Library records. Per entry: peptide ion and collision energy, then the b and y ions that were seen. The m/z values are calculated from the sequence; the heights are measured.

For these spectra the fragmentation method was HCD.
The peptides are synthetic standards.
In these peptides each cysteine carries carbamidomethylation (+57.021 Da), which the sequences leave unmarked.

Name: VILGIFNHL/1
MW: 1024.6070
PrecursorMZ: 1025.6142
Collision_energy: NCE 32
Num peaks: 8
269.161 999 y2+
383.204 509 y3+
383.265 919 b4+
496.349 599 b5+
530.272 739 y4+
700.378 709 y6+
813.462 619 y7+
894.520 739 b8+

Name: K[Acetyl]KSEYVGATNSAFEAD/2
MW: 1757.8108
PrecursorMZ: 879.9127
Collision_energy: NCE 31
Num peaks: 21
134.045 559 y1+
205.082 490 y2+
299.208 500 b2+
334.124 290 y3+
453.240 110 b8++
481.193 110 y4+
503.764 80 b9++
515.282 130 b4+
560.785 80 b10++
604.301 649 b11++
639.820 110 b12++
678.346 410 b5+
713.354 100 b13++
777.414 999 b6+
834.436 250 b7+
905.473 669 b8+
1006.520 390 b9+
1120.563 140 b10+
1207.595 120 b11+
1278.632 729 b12+
1425.701 250 b13+

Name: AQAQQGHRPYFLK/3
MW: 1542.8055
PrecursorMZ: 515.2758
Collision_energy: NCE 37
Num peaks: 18
136.074 90 immonium Y
147.113 689 y1+
200.103 999 b2+
260.197 280 y2+
271.140 90 b3+
407.265 120 y3+
480.774 120 y7++
509.285 200 y8++
569.281 80 b10++
573.314 200 y9++
637.344 70 y10++
667.381 240 y5+
672.862 809 y11++
736.891 50 y12++
823.482 160 y6+
960.541 100 y7+
1017.563 390 y8+
1145.621 280 y9+

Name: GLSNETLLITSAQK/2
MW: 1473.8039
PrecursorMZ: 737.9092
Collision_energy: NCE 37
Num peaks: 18
147.113 210 y1+
171.113 390 b2+
258.145 470 b3+
275.171 270 y2+
346.208 380 y3+
372.188 30 b4+
433.241 629 y4+
501.230 80 b5+
534.288 999 y5+
602.278 30 b6+
647.372 709 y6+
760.456 729 y7+
828.446 30 b8+
873.540 420 y8+
974.588 420 y9+
1103.631 120 y10+
1217.674 40 y11+
1304.706 50 y12+

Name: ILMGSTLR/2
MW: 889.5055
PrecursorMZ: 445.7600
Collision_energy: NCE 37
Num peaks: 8
175.119 250 y1+
227.175 200 b2+
288.203 40 y2+
389.251 30 y3+
476.283 60 y4+
533.304 500 y5+
664.345 999 y6+
777.429 240 y7+

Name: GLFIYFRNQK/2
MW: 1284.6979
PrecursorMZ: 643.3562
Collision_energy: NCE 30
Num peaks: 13
147.113 120 y1+
171.113 130 b2+
318.181 679 b3+
428.227 90 y6++
431.265 110 b4+
484.769 270 y7++
545.315 80 y4+
558.303 450 y8++
692.384 300 y5+
855.447 999 y6+
968.531 420 y7+
1115.600 170 y8+
1139.600 70 b9+

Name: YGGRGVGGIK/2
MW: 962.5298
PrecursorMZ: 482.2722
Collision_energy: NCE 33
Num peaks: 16
147.113 639 y1+
221.092 40 b2+
260.197 60 y2+
317.218 50 y3+
352.677 20 b8++
374.240 60 y4+
400.741 110 y9++
434.215 70 b4+
491.236 20 b5+
530.330 40 y6+
590.305 70 b6+
647.326 80 b7+
704.347 999 b8+
743.452 30 y8+
800.474 170 y9+
817.432 569 b9+

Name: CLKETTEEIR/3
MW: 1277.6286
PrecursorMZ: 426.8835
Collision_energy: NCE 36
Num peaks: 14
175.119 659 y1+
274.122 170 b2+
288.203 999 y2+
402.217 60 b3+
417.246 599 y3+
496.224 50 b8++
503.264 60 y8++
531.260 140 b4+
546.288 699 y4+
632.307 60 b5+
647.336 230 y5+
733.355 10 b6+
748.384 90 y6+
877.426 100 y7+

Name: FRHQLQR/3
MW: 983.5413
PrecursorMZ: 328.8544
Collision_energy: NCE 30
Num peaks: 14
175.119 721 y1+
221.121 366 b3++
285.151 211 b4++
303.178 877 y2+
304.177 999 b2+
341.193 166 y5++
341.693 89 b5++
416.262 843 y3+
419.244 400 y6++
441.236 611 b3+
544.320 488 y4+
569.294 200 b4+
681.379 78 y5+
682.378 55 b5+